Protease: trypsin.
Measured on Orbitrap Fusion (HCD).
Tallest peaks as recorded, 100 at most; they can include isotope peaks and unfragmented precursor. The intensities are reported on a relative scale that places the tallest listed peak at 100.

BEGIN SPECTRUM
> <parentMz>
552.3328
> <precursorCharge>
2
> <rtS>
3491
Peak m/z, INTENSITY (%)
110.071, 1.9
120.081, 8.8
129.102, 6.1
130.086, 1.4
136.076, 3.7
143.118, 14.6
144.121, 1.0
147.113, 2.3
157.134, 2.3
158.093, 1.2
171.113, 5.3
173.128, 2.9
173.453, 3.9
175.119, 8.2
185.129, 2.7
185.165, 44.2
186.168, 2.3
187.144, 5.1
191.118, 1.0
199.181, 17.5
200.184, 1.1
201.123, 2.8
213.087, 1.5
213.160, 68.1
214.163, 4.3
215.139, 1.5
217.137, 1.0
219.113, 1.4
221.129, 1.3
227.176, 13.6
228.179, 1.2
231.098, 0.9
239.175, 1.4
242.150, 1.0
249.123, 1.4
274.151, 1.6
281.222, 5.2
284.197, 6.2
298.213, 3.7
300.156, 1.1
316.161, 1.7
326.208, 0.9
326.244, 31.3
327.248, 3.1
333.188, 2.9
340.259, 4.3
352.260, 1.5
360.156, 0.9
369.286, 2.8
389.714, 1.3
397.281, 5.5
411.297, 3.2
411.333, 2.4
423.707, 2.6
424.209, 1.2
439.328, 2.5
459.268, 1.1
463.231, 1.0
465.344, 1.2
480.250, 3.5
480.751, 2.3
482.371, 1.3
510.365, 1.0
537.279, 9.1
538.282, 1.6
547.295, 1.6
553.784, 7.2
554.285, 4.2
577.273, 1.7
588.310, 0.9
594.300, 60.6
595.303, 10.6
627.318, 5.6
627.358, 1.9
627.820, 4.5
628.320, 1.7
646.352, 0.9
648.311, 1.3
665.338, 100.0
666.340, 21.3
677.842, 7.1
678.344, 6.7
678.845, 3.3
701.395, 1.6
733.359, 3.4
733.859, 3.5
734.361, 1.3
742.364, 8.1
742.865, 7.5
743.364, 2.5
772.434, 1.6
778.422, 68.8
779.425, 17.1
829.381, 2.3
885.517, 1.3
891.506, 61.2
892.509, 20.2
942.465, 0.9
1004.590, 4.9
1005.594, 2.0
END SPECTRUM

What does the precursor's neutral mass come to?
1102.651 Da = 2 × (m/z − 1.00728).

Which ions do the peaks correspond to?
175.119 → y1 +R
333.188 → y3 +GT
537.279 → y5 +GF
594.300 → y6 +G
665.338 → y7 +A
778.422 → y8 +L
389.714 → y8++
891.506 → y9 +L
1004.590 → y10 +L
213.160 → b2 +VL
326.244 → b3 +L
439.328 → b4 +L
510.365 → b5 +A
158.093 → y1-NH3
316.161 → y3-NH3
463.231 → y4-NH3
577.273 → y6-NH3
648.311 → y7-NH3
185.165 → a2
411.333 → a4
482.371 → a5
157.134 → internal LA-CO
185.129 → internal LA
199.181 → internal LL-CO
227.176 → internal LL
242.150 → internal LAG
298.213 → internal LLA
340.259 → internal LLL
411.297 → internal LLLA
120.081 → F immonium
186.168 → a2 isotope
200.184 → internal LL-CO isotope
214.163 → b2 isotope
228.179 → internal LL isotope
327.248 → b3 isotope
538.282 → y5 isotope
595.303 → y6 isotope
666.340 → y7 isotope
779.425 → y8 isotope
892.509 → y9 isotope
1005.594 → y10 isotope

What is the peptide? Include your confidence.
VLLLAGGFGTR - near certain
Likely also present: FALALEGLNR [z=2] - b2 219.113, y4 459.268, y5 588.310, y6 701.395, y7 772.434, y8 885.517